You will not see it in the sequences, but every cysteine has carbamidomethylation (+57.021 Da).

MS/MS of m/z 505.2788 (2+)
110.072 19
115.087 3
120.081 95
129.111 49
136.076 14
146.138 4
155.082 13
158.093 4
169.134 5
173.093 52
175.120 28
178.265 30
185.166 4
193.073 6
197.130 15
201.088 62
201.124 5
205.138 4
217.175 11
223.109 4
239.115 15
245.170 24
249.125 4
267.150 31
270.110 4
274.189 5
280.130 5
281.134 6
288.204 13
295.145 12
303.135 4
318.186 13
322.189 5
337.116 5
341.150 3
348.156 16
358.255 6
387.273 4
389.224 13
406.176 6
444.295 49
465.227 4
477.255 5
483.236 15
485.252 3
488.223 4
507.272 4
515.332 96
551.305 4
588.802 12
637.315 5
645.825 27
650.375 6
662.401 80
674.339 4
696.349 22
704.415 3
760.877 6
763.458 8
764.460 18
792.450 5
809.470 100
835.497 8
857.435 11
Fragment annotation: immonium F = 120.08, y1-NH3 = 158.09, a2 = 173.09, y1 = 175.12, b2 = 201.09, internal FF-CO = 267.15, y2 = 274.19, internal FF = 295.15, b3 = 348.16, y3 = 387.27, y4 = 444.30, y5 = 515.33, y6 = 662.40, y7-NH3 = 792.45, y7 = 809.47
Peptide: AEFFAGLVR
Confidence in the match: 99%
Formula: C48H72N12O12 | Monoisotopic mass: 1008.5393 Da | Explained intensity: 57% | Cleavages seen: 7 of 8 | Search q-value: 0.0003 | Protein: Para-aminobenzoate synthase component I protein (pabB, Q2K4D0) | Residues: 33-41 | Protein's organism: Rhizobium etli | Precursor neutral mass: 1008.543 Da | Residues the ladder does not order: A1-E2

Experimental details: Biological source: Rhizobium etli CFN 42. Conditions of this sample: strain: CFN42; material: bacteroids from root nodules; setting: symbiosis with Phaseolus vulgaris; time: 18 days post-inoculation. Digestion enzyme: trypsin. For these measurements the instrument was LTQ and fragmentation was done by HCD.